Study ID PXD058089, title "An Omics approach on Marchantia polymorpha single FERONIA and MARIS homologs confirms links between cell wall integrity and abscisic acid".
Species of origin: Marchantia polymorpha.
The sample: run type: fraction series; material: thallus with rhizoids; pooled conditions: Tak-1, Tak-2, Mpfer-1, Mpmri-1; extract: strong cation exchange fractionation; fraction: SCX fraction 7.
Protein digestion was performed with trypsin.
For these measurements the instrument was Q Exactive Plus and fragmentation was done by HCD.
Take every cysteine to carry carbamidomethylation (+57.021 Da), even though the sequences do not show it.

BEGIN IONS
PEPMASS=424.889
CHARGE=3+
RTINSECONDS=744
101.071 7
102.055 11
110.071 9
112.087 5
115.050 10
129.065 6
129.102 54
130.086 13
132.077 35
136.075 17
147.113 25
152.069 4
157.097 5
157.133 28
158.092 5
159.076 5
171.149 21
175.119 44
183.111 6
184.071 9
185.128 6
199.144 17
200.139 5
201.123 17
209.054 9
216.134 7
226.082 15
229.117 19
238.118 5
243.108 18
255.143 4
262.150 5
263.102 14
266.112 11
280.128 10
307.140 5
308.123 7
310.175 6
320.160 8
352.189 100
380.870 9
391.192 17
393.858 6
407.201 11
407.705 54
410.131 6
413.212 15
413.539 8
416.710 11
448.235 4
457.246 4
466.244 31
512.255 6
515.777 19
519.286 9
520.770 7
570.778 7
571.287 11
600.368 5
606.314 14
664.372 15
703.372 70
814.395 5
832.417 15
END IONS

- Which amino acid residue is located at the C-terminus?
  Arginine, written R.

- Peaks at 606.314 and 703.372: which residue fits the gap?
  Spacing 97.058 -> proline (P), residue mass 97.053.

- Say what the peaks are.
  y1+ 175.12
y3+ 391.19
y4+ 519.29
y5+ 606.31
y6+ 703.37
y6++ 352.19
y7+ 832.42
y7++ 416.71
y8++ 466.24
y9++ 515.78
b2+ 243.11
y1-NH3+ 158.09
y7-H2O+ 814.40
y7-H2O++ 407.71
b2-NH3+ 226.08
internal VV-CO 171.15
internal VV 199.14
internal VE-CO 201.12
internal SK 216.13
internal VE 229.12
immonium Q 101.07
immonium E 102.06
immonium R-NH3 112.09

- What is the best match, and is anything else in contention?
  NQVVEPSKSER
Reliability: secure, 99%

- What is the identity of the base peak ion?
  The annotation at m/z 352.189 is y6++, which stands for the last 6 residues (PSKSER), charge 2+.